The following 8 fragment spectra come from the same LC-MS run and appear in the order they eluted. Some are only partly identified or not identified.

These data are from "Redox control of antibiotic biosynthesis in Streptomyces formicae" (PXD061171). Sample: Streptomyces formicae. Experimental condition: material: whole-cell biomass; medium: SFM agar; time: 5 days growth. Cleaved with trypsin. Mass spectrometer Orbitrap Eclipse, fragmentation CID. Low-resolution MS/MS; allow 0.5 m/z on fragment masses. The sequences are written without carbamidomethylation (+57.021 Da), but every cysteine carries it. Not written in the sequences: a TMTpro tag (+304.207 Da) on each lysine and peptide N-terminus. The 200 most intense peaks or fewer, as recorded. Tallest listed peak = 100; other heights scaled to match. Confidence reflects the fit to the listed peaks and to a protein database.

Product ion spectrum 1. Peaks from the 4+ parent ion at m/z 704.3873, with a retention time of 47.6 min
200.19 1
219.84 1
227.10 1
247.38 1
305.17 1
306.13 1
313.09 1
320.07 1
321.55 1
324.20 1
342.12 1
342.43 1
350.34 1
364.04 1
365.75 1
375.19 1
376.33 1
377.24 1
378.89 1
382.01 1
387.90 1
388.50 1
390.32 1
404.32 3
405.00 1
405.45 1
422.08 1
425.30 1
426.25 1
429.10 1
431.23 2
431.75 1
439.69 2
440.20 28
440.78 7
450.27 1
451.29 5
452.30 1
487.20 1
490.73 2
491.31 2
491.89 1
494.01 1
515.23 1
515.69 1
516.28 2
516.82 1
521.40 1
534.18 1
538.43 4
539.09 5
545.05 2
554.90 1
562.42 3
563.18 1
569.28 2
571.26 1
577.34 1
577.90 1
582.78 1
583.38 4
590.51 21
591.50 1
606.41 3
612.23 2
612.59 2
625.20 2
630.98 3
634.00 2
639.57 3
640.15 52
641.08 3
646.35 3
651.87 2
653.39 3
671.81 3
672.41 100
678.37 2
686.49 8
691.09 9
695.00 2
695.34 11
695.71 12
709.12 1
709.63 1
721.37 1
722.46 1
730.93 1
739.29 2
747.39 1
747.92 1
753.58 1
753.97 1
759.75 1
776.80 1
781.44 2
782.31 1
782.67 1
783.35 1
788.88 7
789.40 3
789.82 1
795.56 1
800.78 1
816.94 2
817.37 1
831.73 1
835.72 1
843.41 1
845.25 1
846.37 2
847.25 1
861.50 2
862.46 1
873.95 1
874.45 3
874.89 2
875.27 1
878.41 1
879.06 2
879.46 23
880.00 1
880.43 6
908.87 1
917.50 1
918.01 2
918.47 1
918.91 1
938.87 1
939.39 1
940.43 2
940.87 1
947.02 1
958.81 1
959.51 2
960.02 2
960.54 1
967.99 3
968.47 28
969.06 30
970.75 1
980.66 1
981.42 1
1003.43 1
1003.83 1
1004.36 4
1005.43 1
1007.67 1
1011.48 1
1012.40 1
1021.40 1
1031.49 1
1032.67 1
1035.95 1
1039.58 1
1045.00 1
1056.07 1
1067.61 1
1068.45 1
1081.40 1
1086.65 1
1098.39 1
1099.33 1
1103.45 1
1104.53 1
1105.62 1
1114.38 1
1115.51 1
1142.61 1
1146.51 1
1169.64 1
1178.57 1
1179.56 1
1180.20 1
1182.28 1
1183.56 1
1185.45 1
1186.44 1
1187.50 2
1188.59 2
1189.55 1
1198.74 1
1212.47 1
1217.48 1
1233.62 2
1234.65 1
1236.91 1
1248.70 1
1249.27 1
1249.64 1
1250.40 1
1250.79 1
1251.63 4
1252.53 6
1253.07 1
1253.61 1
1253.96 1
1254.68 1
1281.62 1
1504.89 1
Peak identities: 451.29: y1, 538.43: y2, 653.39: y3, 879.46: y5, 490.73: y6^2+, 590.51: b7^2+, 781.44: b11^2+, 874.45: b13^2+, 918.01: b14^2+, 440.20: y5^2+ or b3^2+, 968.47: y17^2+ or b15^2+, 452.30: y1 isotope
Sequence: KAAGATAPPSTADSTPEDSK
Posterior probability: 99%
Also possible: none in contention
Share of listed intensity explained: 23%
Bond coverage: 8 of 19
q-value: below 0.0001

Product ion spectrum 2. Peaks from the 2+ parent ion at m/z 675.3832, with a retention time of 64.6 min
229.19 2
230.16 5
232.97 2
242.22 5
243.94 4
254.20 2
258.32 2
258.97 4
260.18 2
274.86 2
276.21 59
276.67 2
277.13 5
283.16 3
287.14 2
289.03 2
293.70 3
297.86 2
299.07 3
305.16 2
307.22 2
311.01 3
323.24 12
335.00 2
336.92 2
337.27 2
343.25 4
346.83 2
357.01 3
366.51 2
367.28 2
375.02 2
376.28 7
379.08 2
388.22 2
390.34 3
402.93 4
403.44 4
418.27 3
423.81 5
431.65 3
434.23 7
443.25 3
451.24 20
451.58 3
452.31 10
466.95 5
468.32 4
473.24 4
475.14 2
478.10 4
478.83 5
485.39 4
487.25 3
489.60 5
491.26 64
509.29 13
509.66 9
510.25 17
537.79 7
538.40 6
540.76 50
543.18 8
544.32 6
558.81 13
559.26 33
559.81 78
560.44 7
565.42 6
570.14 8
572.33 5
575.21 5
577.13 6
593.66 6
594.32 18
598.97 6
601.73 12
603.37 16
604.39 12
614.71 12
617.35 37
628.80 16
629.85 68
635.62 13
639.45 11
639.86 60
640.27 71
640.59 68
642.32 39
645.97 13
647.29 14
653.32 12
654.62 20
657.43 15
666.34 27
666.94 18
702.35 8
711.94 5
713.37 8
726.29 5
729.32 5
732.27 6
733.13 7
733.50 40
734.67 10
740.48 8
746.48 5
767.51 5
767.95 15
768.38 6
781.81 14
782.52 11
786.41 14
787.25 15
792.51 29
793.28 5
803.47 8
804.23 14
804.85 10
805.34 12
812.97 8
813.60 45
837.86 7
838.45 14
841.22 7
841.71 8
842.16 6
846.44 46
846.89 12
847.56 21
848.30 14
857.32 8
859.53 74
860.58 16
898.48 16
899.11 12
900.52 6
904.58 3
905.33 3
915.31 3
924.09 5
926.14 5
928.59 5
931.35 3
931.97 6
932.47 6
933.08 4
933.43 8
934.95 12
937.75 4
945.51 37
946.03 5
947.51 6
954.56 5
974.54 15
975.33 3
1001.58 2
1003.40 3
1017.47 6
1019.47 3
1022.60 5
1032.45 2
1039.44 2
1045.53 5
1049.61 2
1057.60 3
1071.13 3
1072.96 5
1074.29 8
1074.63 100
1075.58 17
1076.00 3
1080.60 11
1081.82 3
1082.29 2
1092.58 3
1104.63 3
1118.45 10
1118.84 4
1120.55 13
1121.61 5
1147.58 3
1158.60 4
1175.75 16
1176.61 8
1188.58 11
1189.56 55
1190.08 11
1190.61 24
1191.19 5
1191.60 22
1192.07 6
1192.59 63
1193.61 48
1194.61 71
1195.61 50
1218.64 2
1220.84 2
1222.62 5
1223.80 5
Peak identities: 276.21: y2, 617.35: y5, 746.48: y6, 859.53: y7, 974.54: y8, 376.28: b1, 491.26: b2, 604.39: b3, 733.50: b4, 846.44: b5, 945.51: b6, 1074.63: b7, 1175.75: b8, 388.22: y3-NH3, 473.24: b2-H2O, 666.34: precursor-H2O^2+, 734.67: b4 isotope, 860.58: y7 isotope, 1075.58: b7 isotope, 1176.61: b8 isotope
Sequence: ADLELVETR
Posterior probability: 99%
Also possible: none in contention
Share of listed intensity explained: 23%
Bond coverage: 8 of 8
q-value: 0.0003

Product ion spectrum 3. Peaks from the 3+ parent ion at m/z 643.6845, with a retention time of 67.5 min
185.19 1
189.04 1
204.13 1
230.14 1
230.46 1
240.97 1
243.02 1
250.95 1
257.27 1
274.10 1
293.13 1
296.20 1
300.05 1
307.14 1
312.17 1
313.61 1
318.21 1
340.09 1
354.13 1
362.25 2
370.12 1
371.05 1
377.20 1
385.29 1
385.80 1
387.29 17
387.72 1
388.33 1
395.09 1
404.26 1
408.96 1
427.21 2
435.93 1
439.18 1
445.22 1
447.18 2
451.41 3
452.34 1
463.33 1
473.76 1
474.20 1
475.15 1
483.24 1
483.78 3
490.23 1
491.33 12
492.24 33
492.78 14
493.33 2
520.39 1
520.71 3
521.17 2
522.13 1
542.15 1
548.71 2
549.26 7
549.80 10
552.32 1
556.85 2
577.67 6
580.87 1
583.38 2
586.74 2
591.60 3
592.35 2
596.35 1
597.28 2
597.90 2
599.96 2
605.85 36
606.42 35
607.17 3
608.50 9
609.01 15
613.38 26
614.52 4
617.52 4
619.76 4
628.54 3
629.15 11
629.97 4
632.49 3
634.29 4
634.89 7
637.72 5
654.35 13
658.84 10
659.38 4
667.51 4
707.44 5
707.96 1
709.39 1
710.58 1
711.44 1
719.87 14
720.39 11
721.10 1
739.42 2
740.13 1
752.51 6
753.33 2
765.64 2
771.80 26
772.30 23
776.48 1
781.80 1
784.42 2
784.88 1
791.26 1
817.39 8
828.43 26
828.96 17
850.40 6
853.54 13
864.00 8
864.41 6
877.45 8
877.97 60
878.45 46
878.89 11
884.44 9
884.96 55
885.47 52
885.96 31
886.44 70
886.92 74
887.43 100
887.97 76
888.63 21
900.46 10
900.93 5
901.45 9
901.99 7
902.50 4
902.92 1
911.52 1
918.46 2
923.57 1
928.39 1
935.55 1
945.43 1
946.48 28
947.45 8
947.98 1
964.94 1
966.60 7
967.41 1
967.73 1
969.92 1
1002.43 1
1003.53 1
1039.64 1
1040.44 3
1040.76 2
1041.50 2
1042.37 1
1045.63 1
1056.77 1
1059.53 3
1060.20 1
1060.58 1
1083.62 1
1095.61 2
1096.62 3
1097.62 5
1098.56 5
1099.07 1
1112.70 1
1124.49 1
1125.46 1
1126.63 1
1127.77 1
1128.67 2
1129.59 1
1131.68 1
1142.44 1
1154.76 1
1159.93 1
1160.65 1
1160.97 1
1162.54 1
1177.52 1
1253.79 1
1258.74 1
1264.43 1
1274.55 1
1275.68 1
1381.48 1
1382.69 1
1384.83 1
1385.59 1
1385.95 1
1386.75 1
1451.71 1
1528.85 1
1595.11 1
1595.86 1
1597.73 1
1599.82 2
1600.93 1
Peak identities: 387.29: y3, 613.38: y5, 492.24: y8^2+, 719.87: y11^2+, 784.42: y12^2+, 491.33: b2, 654.35: b3, 817.39: b4, 946.48: b5, 1059.53: b6, 658.84: b8^2+, 707.44: b9^2+, 771.80: b10^2+, 828.43: b11^2+, 877.97: b12^2+, 752.51: y6-NH3, 853.54: y7-NH3, 966.60: y8-NH3, 918.46: a5, 614.52: y5 isotope, 753.33: y6-NH3 isotope, 947.45: b5 isotope, 967.41: y8-NH3 isotope
Sequence: GEYYELTRPELVR
Posterior probability: 99%
Also possible: none in contention
Share of listed intensity explained: 25%
Bond coverage: 11 of 12
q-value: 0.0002

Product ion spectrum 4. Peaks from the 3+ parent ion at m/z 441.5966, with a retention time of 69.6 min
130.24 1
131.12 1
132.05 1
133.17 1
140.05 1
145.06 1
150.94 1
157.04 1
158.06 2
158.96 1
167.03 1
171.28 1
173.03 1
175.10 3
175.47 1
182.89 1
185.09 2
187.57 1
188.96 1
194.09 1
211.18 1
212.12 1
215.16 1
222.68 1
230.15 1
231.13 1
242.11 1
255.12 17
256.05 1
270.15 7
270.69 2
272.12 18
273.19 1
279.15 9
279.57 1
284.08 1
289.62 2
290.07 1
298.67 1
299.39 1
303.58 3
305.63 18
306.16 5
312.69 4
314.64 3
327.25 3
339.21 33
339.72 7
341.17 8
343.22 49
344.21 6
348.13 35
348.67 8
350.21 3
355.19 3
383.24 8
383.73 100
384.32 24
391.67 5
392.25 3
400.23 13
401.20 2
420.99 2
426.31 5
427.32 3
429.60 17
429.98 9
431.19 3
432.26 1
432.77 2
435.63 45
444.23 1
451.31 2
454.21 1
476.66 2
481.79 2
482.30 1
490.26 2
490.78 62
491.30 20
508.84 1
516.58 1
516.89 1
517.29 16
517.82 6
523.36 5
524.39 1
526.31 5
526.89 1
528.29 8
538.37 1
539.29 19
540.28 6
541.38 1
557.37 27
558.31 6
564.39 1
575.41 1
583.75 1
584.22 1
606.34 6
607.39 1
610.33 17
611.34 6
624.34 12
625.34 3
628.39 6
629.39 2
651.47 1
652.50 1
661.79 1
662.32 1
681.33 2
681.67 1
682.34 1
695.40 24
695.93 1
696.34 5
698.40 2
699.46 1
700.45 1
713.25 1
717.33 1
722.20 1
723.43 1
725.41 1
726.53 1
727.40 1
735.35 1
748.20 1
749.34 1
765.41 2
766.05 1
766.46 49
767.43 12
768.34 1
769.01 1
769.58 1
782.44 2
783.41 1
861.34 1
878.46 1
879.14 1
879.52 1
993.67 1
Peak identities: 175.10: y1, 272.12: y2, 343.22: y3, 557.37: y5, 279.15: y5^2+, 628.39: y6, 314.64: y6^2+, 350.21: y7^2+, 523.36: b2, 624.34: b3, 695.40: b4, 766.46: b5, 383.73: b5^2+, 490.78: b7^2+, 526.31: b8^2+, 255.12: y2-NH3, 426.31: y4-H2O, 539.29: y5-H2O, 610.33: y6-H2O, 305.63: y6-H2O^2+, 782.44: y8-H2O, 606.34: b3-H2O, 481.79: b7-H2O^2+, 517.29: b8-H2O^2+, 348.13: a1 or b4^2+, 435.63: precursor-H2O^3+, 524.39: b2 isotope, 558.31: y5 isotope, 607.39: b3-H2O isotope, 625.34: b3 isotope, 629.39: y6 isotope, 767.43: b5 isotope, 783.41: y8-H2O isotope
Sequence: AFTAALTAPR
Posterior probability: 99%
Also possible: none in contention
Share of listed intensity explained: 67%
Bond coverage: 7 of 9
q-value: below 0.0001

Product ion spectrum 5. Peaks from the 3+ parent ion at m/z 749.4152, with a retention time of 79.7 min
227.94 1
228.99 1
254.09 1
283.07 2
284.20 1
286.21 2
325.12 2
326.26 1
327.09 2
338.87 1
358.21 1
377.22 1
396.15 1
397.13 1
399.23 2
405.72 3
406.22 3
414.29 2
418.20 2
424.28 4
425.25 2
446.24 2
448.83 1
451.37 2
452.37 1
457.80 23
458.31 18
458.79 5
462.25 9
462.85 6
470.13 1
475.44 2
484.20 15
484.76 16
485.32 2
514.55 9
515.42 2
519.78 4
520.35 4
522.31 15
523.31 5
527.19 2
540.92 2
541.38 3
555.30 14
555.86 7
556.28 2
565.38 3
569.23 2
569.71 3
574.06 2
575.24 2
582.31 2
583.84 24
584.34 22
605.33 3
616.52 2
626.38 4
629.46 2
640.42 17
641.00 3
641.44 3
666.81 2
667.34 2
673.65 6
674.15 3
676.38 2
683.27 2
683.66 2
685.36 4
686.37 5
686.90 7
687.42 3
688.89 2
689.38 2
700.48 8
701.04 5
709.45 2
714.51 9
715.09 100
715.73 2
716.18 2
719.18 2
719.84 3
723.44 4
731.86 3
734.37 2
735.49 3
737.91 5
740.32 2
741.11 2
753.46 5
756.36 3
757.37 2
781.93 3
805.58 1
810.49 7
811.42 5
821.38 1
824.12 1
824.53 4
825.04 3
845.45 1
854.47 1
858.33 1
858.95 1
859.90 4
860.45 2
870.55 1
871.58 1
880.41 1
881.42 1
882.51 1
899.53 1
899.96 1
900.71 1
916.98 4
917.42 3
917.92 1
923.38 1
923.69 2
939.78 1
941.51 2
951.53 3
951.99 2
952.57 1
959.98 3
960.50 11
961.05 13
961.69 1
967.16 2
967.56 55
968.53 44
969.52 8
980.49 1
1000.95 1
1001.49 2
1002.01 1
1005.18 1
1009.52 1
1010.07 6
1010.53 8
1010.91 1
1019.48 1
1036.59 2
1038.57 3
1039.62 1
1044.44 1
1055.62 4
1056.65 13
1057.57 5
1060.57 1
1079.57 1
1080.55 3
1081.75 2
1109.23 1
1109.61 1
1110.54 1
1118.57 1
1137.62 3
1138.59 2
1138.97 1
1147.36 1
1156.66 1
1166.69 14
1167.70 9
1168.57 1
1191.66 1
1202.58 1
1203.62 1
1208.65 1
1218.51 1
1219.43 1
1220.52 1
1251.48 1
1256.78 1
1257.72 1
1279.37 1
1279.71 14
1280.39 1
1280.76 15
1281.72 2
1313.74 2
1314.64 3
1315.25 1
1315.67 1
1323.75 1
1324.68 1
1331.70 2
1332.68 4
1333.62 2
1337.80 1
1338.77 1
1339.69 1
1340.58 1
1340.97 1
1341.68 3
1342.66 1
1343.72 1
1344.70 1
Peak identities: 522.31: y4, 685.36: y5, 756.36: y6, 967.56: y8, 484.76: y8^2+, 1080.55: y9, 1137.62: y10, 406.22: b1, 640.42: b3, 753.46: b4, 810.49: b5, 923.69: b6, 1038.57: b7, 1166.69: b9, 583.84: b9^2+, 1279.71: b10, 735.49: b4-H2O, 1010.53: a7, 523.31: y4 isotope, 1039.62: b7 isotope, 1138.59: y10 isotope, 1167.70: b9 isotope
Sequence: TYAIGLDAGIPNAYPHLR
Posterior probability: 99%
Also possible: none in contention
Share of listed intensity explained: 25%
Bond coverage: 12 of 17
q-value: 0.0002

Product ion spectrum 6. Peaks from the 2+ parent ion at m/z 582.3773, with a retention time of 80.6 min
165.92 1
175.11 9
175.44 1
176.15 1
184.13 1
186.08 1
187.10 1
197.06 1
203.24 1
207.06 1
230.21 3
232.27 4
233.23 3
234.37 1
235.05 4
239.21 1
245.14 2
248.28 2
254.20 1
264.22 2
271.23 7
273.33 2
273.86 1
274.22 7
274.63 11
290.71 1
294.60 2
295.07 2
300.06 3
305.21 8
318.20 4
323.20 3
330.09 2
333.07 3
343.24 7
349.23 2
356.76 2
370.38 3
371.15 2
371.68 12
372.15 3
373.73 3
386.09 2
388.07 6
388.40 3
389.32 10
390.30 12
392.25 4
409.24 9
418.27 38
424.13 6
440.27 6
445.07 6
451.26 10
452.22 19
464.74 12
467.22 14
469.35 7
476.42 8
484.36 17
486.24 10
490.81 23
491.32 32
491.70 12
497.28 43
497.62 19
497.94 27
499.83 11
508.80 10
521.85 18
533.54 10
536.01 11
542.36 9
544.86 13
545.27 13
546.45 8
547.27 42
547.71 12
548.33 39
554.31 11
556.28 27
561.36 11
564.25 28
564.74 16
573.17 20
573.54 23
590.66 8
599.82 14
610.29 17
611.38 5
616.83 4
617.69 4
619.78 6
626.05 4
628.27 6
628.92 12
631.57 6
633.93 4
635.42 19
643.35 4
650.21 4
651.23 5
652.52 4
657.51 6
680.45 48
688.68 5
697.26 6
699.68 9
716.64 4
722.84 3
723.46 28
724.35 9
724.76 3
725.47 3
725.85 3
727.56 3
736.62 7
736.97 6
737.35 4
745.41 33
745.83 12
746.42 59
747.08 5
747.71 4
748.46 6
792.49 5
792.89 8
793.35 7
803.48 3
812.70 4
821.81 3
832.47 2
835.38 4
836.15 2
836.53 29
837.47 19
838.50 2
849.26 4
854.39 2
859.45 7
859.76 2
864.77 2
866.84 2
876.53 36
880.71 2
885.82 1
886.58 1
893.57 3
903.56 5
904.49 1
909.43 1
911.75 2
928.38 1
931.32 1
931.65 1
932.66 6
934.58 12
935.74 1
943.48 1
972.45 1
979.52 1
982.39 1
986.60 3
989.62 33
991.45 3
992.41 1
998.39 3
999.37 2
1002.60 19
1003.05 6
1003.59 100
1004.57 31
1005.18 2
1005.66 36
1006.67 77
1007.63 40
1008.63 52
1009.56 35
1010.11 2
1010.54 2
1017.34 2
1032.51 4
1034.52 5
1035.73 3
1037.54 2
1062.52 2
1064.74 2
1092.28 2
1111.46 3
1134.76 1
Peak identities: 175.11: y1, 484.36: y4, 746.42: y6, 418.27: b1, 680.45: b3, 876.53: b5, 989.62: b6, 390.30: a1, 573.54: precursor-H2O^2+
Sequence: LYVPVLR
Posterior probability: 75%
Also possible: none in contention

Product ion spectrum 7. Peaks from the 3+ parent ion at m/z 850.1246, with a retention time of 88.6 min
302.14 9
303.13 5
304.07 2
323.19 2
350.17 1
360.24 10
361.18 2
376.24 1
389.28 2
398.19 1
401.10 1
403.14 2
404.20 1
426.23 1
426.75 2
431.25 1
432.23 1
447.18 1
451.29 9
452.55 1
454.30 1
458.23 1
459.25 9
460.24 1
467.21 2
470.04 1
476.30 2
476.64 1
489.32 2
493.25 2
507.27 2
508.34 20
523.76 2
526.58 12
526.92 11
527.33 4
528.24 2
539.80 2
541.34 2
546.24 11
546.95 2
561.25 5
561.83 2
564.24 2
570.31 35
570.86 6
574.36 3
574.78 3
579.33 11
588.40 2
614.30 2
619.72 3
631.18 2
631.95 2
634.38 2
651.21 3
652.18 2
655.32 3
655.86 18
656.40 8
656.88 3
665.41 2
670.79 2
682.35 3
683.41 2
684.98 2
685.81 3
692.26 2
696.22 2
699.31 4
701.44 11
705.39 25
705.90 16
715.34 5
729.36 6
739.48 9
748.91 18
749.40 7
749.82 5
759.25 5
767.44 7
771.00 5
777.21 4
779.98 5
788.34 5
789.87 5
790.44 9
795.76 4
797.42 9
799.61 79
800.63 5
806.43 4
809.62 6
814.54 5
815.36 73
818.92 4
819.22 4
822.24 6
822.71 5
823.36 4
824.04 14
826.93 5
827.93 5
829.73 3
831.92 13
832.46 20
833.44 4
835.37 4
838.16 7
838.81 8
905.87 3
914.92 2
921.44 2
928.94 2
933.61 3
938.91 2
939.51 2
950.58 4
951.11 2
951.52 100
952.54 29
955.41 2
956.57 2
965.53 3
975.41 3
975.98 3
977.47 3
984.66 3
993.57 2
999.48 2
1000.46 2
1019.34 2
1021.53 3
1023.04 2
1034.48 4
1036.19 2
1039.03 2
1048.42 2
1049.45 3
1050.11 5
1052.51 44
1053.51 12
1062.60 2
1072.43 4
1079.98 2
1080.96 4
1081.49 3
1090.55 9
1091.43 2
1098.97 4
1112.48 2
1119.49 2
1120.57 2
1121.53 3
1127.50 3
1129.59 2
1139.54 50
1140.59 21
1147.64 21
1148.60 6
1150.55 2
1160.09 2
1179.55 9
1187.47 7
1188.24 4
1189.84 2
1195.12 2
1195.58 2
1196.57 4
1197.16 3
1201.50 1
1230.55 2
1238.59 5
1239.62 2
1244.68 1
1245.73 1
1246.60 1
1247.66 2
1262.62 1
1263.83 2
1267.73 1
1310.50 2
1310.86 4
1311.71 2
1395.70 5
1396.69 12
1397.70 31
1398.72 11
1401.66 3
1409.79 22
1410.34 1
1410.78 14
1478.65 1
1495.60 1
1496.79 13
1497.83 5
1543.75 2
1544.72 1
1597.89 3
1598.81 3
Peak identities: 451.29: y1, 508.34: y2, 579.33: y3, 739.48: y4, 955.41: y6, 1052.51: y7, 526.92: y7^2+, 1139.54: y8, 570.31: y8^2+, 1238.59: y9, 1401.66: y10, 701.44: y10^2+, 1597.89: y12, 799.61: y12^2+, 682.35: b3, 951.52: b6, 1147.64: b8, 655.86: b9^2+, 1409.79: b10, 705.39: b10^2+, 1496.79: b11, 748.91: b11^2+, 797.42: b12^2+, 1034.48: y7-H2O, 1121.53: y8-H2O, 790.44: y12-H2O^2+, 952.54: b6 isotope, 1053.51: y7 isotope, 1140.59: y8 isotope, 1148.60: b8 isotope, 1239.62: y9 isotope, 1497.83: b11 isotope, 1598.81: y12 isotope
Sequence: FTELGVPVYVSPTDCAGK
Posterior probability: 99%
Also possible: none in contention
Share of listed intensity explained: 46%
Bond coverage: 11 of 17
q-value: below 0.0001

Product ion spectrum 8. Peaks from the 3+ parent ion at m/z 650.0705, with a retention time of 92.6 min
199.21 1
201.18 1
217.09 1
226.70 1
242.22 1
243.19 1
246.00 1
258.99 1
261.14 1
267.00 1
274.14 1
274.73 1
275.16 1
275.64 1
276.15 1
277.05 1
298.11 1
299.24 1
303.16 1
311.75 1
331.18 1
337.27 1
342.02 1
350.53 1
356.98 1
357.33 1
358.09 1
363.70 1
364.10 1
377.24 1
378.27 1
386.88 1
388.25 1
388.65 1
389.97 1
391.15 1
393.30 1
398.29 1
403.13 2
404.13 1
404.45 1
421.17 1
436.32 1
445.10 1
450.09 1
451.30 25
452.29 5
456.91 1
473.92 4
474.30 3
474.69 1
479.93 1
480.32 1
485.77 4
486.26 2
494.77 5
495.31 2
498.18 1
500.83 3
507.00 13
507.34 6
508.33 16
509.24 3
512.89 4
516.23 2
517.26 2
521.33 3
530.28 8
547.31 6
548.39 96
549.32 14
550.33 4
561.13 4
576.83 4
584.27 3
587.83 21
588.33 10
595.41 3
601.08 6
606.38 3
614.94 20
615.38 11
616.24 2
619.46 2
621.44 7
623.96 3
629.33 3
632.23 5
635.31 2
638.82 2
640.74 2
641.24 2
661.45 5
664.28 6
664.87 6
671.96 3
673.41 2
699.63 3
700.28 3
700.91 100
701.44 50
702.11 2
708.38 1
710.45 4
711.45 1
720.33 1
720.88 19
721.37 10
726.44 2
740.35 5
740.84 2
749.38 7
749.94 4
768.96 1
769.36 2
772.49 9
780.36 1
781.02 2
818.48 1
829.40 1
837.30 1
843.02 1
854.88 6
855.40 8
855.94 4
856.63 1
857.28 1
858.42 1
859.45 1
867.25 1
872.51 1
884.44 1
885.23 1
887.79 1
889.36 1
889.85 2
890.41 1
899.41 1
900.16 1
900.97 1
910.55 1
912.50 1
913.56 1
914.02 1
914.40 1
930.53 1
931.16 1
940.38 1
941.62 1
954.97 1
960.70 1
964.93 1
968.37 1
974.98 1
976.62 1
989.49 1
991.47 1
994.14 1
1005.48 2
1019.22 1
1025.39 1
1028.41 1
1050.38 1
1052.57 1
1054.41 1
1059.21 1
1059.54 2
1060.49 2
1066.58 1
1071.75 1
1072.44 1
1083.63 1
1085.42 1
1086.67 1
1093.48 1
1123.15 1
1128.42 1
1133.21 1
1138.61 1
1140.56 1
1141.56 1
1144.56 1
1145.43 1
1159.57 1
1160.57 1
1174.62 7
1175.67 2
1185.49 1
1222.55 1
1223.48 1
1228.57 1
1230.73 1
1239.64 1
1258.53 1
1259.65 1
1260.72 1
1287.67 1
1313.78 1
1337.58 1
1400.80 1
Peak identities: 451.30: y1, 548.39: y2, 661.45: y3, 517.26: b2, 673.41: b4, 772.49: b5, 494.77: b7^2+, 1059.54: b8, 1174.62: b9, 587.83: b9^2+, 700.91: b11^2+, 749.38: b12^2+, 452.29: y1 isotope, 549.32: y2 isotope, 1175.67: b9 isotope
Sequence: VIGVVSEADLLPK
Posterior probability: 99%
Also possible: none in contention
Share of listed intensity explained: 43%
Bond coverage: 9 of 12
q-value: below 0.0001